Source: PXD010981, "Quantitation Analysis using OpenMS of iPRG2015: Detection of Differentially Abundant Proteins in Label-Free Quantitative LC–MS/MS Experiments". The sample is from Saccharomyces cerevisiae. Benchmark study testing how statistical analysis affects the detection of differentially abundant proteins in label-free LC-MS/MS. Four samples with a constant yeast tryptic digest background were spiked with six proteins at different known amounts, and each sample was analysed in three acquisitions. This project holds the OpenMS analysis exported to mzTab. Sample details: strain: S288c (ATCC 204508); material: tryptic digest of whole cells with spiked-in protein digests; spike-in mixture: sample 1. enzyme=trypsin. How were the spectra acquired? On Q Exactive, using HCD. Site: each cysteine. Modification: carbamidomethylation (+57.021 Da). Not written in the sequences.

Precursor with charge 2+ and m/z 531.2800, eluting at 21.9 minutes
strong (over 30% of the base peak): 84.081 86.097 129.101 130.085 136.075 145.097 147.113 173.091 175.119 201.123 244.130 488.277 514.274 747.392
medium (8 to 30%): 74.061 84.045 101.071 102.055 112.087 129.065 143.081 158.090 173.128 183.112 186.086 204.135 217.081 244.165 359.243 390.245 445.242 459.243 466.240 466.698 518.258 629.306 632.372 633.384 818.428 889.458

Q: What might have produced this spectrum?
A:
1) TAAADIESRK	very strong, 99%

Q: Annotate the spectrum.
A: a1 = 74.061, Imm-E-H2O = 84.045, Imm-K-NH3 = 84.081, Imm-L/I = 86.097, Imm-E = 102.055, Imm-R-NH3 = 112.087, y1-H2O = 129.101, y1-NH3 = 130.085, int(AA) = 143.081, a2 = 145.097, y1 = 147.113, b2 = 173.091, int(ES) = 217.081, b3 = 244.130, y3 = 390.245, y8(2+) = 445.242, y5 = 632.372, y6 = 747.392, y7 = 818.428, y8 = 889.458

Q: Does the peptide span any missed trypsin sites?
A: 1, namely after R9.

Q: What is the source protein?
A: Probable quinone oxidoreductase (ZTA1, P38230), residues 314 to 323.

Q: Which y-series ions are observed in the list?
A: y1, y3, y5, y6, y7 and y8.